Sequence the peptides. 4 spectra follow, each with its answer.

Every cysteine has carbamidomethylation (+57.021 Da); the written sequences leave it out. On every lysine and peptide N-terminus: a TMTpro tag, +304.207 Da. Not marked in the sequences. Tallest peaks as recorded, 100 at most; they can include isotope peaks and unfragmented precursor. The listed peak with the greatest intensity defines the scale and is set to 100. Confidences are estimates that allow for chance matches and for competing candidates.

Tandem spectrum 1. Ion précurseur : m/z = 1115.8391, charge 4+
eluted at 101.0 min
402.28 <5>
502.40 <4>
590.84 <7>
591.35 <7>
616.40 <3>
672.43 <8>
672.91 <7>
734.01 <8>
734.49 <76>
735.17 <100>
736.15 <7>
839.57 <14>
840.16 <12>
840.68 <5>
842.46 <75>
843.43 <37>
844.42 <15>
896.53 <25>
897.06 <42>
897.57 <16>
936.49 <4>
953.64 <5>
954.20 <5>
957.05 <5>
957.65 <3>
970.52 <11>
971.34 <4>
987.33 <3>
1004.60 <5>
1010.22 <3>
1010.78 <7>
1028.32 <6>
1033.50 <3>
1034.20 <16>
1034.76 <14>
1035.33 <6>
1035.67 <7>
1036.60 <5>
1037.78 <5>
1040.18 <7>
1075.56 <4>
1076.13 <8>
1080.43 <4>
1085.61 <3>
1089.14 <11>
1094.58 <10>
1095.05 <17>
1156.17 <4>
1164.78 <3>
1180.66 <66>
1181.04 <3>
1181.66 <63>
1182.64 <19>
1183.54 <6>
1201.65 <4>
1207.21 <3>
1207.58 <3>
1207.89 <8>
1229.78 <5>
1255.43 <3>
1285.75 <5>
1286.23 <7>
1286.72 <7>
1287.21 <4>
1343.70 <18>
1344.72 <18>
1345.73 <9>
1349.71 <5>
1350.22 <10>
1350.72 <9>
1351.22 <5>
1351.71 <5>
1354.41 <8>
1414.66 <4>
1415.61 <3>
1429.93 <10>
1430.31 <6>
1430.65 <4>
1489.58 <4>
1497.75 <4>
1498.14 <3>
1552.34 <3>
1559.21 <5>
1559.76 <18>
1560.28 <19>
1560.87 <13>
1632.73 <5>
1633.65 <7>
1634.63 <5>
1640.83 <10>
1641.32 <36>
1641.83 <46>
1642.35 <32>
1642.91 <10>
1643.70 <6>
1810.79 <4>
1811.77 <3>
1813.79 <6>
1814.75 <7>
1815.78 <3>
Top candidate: QVYQIVKPLNPNFCFLQCTSAYPLQPEDVNLR
Assignment confidence: almost certain, 99%
Other contenders: nothing close
Explained peaks: [(402.28, "y3"), (616.40, "y5"), (734.49, "b7(2+)"), (839.57, "b9(2+)"), (842.46, "y7"), (843.43, "y7 M+1"), (896.53, "b10(2+)"), (936.49, "b5"), (970.52, "y8"), (971.34, "y8 M+1"), (1180.66, "y10"), (1285.75, "b16(2+)"), (1286.72, "y21(2+)"), (1343.70, "y11"), (1344.72, "y11 M+1"), (1350.22, "b17(2+)"), (1414.66, "y12"), (1415.61, "y12 M+1"), (1429.93, "b18(2+)"), (1559.76, "b21(2+)"), (1641.32, "b22(2+)")]

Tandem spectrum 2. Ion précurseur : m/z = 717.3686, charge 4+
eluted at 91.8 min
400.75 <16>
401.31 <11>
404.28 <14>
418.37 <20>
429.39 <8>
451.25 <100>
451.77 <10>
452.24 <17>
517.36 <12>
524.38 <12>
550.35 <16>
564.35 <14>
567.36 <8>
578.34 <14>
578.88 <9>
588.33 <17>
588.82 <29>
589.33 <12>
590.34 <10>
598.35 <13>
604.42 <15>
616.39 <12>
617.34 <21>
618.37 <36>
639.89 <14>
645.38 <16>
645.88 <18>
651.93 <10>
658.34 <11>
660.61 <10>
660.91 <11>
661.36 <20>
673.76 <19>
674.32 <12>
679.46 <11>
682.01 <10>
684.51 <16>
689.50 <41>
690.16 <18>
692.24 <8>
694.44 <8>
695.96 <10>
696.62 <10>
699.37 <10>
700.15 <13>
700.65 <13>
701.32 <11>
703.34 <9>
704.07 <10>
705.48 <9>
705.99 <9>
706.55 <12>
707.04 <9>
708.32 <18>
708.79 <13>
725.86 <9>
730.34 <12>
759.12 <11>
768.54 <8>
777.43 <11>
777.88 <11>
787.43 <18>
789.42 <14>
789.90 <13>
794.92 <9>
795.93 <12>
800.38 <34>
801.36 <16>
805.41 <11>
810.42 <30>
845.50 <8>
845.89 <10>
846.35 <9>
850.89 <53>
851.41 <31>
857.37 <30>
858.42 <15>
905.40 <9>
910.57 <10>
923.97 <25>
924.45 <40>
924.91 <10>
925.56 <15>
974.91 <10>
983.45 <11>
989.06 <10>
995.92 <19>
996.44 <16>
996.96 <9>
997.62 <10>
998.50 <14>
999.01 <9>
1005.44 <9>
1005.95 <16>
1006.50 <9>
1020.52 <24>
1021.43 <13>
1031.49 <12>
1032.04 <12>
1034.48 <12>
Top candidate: ITAQSIEELCAVNLYGPDAQVDR
Assignment confidence: almost certain, 99%
Other contenders: nothing close
Explained peaks: [(418.37, "b1"), (517.36, "y4"), (588.33, "y5"), (703.34, "y6"), (787.43, "b5-H2O"), (789.42, "y14(2+)"), (800.38, "y7"), (801.36, "y7 M+1"), (805.41, "b5"), (810.42, "b12(2+)"), (845.89, "y15(2+)"), (857.37, "y8"), (858.42, "y8 M+1"), (910.57, "y16(2+)"), (924.45, "b14(2+)"), (1020.52, "y9"), (1021.43, "y9 M+1"), (1031.49, "y18(2+)")]

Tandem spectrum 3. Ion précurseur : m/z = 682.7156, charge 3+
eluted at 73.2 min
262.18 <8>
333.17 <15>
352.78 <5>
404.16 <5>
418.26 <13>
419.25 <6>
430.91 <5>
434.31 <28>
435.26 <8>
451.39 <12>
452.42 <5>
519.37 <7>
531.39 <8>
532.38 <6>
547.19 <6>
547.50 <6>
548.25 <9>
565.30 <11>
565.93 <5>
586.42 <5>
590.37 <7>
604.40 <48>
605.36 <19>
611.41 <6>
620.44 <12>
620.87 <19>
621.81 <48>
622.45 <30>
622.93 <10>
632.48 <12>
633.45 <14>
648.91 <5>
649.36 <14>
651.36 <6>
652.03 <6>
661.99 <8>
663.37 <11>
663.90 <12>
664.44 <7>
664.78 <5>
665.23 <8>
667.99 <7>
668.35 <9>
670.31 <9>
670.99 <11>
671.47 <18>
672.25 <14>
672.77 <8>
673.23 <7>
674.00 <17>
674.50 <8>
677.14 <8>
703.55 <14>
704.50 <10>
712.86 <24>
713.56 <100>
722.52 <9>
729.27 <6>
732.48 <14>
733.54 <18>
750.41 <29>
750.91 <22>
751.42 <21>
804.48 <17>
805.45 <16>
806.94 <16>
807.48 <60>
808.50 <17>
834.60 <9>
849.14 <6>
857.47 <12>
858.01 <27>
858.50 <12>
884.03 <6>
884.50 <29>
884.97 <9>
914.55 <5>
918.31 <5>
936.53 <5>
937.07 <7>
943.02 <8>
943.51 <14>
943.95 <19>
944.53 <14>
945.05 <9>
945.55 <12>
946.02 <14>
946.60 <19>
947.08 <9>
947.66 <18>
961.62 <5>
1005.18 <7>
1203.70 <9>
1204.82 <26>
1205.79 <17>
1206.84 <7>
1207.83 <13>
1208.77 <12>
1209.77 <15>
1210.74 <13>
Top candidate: TIACGPPQLTVGLTASR
Assignment confidence: almost certain, 99%
Other contenders: nothing close
Explained peaks: [(262.18, "y2"), (333.17, "y3"), (434.31, "y4"), (435.26, "y4 M+1"), (519.37, "b2"), (547.50, "y5"), (565.30, "b8(2+)"), (586.42, "y6-H2O"), (590.37, "b3"), (604.40, "y6"), (605.36, "y6 M+1"), (611.41, "y12-H2O(2+)"), (620.44, "y12(2+)"), (621.81, "b9(2+)"), (648.91, "y13(2+)"), (663.37, "b10-H2O(2+)"), (703.55, "y7"), (732.48, "b4-H2O"), (750.91, "b12(2+)"), (804.48, "y8"), (806.94, "b13(2+)"), (807.48, "b5"), (808.50, "b5 M+1"), (857.47, "b14(2+)"), (884.03, "b15-H2O(2+)"), (936.53, "b16(2+)")]

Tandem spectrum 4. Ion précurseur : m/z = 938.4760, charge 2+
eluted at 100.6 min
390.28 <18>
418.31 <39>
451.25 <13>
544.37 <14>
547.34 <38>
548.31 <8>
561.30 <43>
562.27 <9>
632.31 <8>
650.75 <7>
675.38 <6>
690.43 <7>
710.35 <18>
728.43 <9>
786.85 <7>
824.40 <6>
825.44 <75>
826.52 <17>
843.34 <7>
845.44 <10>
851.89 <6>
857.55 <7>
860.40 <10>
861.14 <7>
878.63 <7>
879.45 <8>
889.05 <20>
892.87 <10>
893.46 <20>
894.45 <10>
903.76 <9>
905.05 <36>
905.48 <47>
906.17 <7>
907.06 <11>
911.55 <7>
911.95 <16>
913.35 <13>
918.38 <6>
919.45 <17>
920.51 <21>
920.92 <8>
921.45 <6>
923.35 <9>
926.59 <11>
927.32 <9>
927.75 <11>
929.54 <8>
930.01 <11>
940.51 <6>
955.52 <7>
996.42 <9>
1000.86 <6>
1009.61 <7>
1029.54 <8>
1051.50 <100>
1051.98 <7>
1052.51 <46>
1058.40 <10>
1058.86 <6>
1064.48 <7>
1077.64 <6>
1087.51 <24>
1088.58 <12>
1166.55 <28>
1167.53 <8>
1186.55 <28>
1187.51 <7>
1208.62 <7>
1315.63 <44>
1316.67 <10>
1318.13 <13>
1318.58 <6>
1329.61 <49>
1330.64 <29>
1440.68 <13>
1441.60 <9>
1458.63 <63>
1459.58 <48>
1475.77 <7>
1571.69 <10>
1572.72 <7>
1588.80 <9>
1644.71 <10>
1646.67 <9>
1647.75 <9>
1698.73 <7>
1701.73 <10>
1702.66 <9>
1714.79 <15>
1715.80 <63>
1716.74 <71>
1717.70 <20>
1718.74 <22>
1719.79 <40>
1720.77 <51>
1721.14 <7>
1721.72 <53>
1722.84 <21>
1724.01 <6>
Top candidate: IEYDDFVECLLR
Assignment confidence: almost certain, 99%
Other contenders: nothing close
Explained peaks: [(390.28, "a1"), (418.31, "b1"), (547.34, "b2"), (548.31, "b2 M+1"), (561.30, "y4"), (562.27, "y4 M+1"), (690.43, "y5"), (710.35, "b3"), (825.44, "b4"), (826.52, "b4 M+1"), (918.38, "y7-H2O"), (919.45, "y7-NH3"), (929.54, "parent-H2O(2+)"), (940.51, "b5"), (1051.50, "y8"), (1087.51, "b6"), (1088.58, "b6 M+1"), (1166.55, "y9"), (1167.53, "y9 M+1"), (1186.55, "b7"), (1187.51, "b7 M+1"), (1315.63, "b8"), (1316.67, "b8 M+1"), (1329.61, "y10"), (1330.64, "y10 M+1"), (1440.68, "y11-H2O"), (1458.63, "y11"), (1459.58, "y11 M+1"), (1475.77, "b9"), (1588.80, "b10"), (1701.73, "b11"), (1702.66, "b11 M+1")]

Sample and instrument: Species: Homo sapiens. Sample conditions: material: cultured cells; mixed conditions: mesothelioma patient-derived cell lines 7T, 8T, 13T and healthy primary control cells. Proteins were proteolysed with trypsin. Spectra were recorded on Orbitrap Fusion Lumos using CID fragmentation. Fragment m/z values are accurate only to about 0.5.